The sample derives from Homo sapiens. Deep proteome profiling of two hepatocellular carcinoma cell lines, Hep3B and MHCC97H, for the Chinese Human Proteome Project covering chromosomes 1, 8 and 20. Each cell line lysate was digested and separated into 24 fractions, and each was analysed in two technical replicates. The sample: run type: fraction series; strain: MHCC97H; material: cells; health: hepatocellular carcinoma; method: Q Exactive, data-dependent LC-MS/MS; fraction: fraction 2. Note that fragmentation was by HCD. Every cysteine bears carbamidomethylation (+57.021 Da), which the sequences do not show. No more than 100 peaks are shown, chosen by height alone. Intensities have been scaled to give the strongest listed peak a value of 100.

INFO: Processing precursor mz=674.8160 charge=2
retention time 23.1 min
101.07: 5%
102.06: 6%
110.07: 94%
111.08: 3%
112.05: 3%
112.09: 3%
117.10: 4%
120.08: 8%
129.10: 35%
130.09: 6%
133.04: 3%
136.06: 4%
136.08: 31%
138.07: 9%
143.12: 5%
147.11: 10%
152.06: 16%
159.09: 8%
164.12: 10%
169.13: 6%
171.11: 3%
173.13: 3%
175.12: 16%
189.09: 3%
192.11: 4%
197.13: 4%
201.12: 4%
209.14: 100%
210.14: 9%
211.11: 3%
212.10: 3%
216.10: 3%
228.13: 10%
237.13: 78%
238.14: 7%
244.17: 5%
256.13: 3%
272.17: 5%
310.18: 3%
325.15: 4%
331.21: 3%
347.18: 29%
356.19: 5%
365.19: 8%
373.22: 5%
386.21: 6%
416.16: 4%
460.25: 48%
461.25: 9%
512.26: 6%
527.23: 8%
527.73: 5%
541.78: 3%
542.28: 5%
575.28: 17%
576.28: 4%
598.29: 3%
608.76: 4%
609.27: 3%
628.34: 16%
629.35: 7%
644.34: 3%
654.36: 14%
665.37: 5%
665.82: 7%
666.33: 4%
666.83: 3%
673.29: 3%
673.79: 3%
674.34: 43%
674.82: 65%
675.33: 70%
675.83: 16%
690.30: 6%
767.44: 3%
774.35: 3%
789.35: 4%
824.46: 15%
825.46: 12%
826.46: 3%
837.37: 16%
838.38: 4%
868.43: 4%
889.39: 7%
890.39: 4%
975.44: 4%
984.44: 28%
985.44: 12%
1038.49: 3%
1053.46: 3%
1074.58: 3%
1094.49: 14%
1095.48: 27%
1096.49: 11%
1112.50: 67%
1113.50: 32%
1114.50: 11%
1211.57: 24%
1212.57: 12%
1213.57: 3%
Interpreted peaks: 175.12 [y1 +R], 373.22 [y3 +PT], 460.25 [y4 +S], 575.28 [y5 +D], 690.30 [y6 +D], 837.37 [y7 +F], 984.44 [y8 +F], 1112.50 [y9 +Q], 1211.57 [y10 +V], 237.13 [b2 +HV], 365.19 [b3 +Q], 512.26 [b4 +F], 774.35 [b6 +FD], 889.39 [b7 +D], 356.19 [y3-NH3], 1094.49 [y9-H2O], 1095.48 [y9-NH3], 347.18 [b3-H2O], 209.14 [a2], 228.13 [int. VQ], 101.07 [immonium Q], 110.07 [immonium H], 112.09 [immonium R-NH3], 120.08 [immonium F], 111.08 [immonium H+i], 210.14 [a2+i], 238.14 [b2+i], 461.25 [y4+i], 576.28 [y5+i], 838.38 [y7+i], 890.39 [b7+i], 985.44 [y8+i], 1096.49 [y9-NH3+i], 1113.50 [y9+i], 1114.50 [y9+2i], 1212.57 [y10+i], 1213.57 [y10+2i]
Putative peptide: HVQFFDDSPTR
Probability correct: 0.99
Alternatives: none
Theoretical neutral mass: 1347.6208 Da
Precursor mass error: -2.5 ppm
Cleavages seen: 9 of 10
Species: Homo sapiens
Residues the ladder does not order: P9-T10